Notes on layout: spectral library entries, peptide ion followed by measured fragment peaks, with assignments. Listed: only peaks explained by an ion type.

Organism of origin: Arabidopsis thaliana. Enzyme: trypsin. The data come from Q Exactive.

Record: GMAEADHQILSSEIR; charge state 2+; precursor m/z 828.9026
161.073	76	a2
173.091	39	int(AE-CO)
175.118	188	y1
189.068	159	b2
201.086	120	int(AE)
260.104	124	b3
288.202	470	y2
324.131	39	int(ADH)
387.146	60	int(AEAD)
389.145	132	b4
532.795	57	y9-H2O(2+)
541.798	448	y9(2+)
591.307	450	y5
599.312	184	y10(2+)
634.832	305	y11(2+)
684.273	140	a7
690.840	83	y12-NH3(2+)
699.349	281	y12(2+)
704.392	547	y6
712.270	329	b7
734.869	637	y13(2+)
819.891	999	parent-H2O(2+)
840.327	407	b8
945.532	805	y8
953.410	369	b9
1066.485	221	b10
1082.590	593	y9
1197.617	344	y10
1268.662	325	y11
1369.592	231	b13
Posterior probability: 99%

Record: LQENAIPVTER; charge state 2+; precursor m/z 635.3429
175.118	117	y1
225.123	107	b2-NH3
242.149	225	b2
258.107	49	int(QE)
315.131	75	int(ENA)
371.188	77	b3
539.246	72	b5-NH3
556.271	101	b5
583.320	247	y5-H2O
601.329	999	y5
714.413	200	y6
785.450	149	y7
899.500	384	y8
1011.513	54	y9-NH3
1028.535	855	y9
Posterior probability: 99%

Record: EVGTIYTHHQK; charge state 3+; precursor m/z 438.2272
147.112	86	y1
201.122	534	a2
211.107	232	b2-H2O
229.117	29	b2
254.148	232	int(GTI-H2O)
257.160	68	y2-H2O
258.143	108	a3
272.159	43	int(GTI)
275.151	215	y4(2+)
325.669	119	y5(2+)
369.175	136	b4-H2O
398.196	98	y6-H2O(2+)
398.688	25	y6-NH3(2+)
407.201	677	y6(2+)
412.227	315	y3
454.741	100	y7-H2O(2+)
463.744	642	y7(2+)
505.759	51	y8-NH3(2+)
514.268	92	y8(2+)
533.772	447	y9-H2O(2+)
542.779	999	y9(2+)
549.289	237	y4
632.319	52	y5-H2O
650.338	502	y5
796.380	88	y6-NH3
813.398	713	y6
926.487	136	y7
Posterior probability: 99%

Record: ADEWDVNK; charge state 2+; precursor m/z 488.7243
187.071	684	b2
244.128	279	y2-NH3
261.154	514	y2
360.223	265	y3
475.251	713	y4
661.328	999	y5
790.363	810	y6
905.388	343	y7
Posterior probability: 99%